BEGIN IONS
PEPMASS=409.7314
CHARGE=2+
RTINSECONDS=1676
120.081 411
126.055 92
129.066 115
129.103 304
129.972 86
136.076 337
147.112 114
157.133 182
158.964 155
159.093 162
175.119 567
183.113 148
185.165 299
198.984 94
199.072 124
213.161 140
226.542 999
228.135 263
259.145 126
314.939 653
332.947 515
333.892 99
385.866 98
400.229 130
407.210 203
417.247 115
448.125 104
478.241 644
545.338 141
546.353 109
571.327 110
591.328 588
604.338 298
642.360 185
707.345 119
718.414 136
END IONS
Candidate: GAVLAMTR (98%)
PTMs: none | Elemental formula: C34H63N11O10S | Theoretical neutral mass: 817.4480 Da | Share of listed intensity explained: 28% | Cleavages seen: 5 of 7 | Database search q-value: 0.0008 | Neutral mass: 817.448 Da | Order not fixed by the main ion series: G1-A2, M6-T7
Fragment assignments: 129.066 (b2), 175.119 (y1), 228.135 (b3), 259.145 (y2-NH3), 407.210 (y3), 478.241 (y4), 591.328 (y5)

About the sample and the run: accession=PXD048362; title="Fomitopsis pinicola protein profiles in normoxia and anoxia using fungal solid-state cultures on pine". Source species: Fomitopsis pinicola. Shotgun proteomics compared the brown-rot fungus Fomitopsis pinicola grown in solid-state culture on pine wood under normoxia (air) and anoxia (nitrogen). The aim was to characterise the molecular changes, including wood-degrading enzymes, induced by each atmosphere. Protease used: trypsin. Note that the instrument was Orbitrap Exploris 480.